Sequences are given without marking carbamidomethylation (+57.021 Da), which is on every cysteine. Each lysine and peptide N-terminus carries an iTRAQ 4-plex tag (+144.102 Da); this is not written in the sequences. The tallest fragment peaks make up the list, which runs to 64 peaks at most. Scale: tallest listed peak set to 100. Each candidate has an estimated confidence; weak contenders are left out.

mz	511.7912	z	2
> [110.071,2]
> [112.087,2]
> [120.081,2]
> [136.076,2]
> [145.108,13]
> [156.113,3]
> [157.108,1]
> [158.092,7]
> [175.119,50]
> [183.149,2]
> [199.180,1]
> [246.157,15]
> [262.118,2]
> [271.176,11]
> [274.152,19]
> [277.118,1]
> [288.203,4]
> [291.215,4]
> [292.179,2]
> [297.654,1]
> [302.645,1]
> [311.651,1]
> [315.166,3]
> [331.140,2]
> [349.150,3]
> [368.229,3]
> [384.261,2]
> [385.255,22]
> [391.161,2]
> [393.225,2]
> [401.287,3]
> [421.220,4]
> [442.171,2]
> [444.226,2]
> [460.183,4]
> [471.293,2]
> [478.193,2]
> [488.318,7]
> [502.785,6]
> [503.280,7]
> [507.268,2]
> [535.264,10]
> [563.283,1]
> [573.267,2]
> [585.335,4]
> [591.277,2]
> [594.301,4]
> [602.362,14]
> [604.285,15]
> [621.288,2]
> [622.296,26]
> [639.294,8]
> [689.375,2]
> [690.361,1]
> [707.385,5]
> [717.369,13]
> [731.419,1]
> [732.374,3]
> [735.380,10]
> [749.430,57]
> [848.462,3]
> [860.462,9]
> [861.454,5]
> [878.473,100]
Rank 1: EFNSLIR - 99%
Mods: only the fixed ones; Elemental formula: C43[13C]3H75N12[15N]O13; Precursor error: +0.0 ppm; Bonds covered: 6 of 6; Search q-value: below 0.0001; Protein: Plasma membrane calcium-transporting ATPase 4 (Atp2b4, Q6Q477)
Ion assignments:
y1	175.119
y2	288.203
y3	401.287
y4	488.318
y5	602.362
y6	749.430
b1	274.152
b2	421.220
b3	535.264
b4	622.296
b5	735.380
b6	848.462
y1-H2O	157.108
y1-NH3	158.092
y2-NH3	271.176
y3-NH3	384.261
y4-NH3	471.293
y5-NH3	585.335
y6-H2O	731.419
b4-H2O	604.285
b5-H2O	717.369
a1	246.157
a2	393.225
a3	507.268
a4	594.301
a5	707.385
prec-H2O(2+)	502.785
prec-NH3(2+)	503.280
internal FN	262.118
internal NSL	315.166
internal FNS-H2O	331.140
internal FNS	349.150
imm. R-NH3	112.087
imm. F	120.081
intact tag	145.108

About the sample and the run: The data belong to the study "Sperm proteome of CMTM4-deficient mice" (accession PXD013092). Biological source: Mus musculus. Sample details: material: sperm; itraq mix: Cmtm4 knockout and wild type. Peptides were generated by digestion with trypsin. Instrument of acquisition: Q Exactive.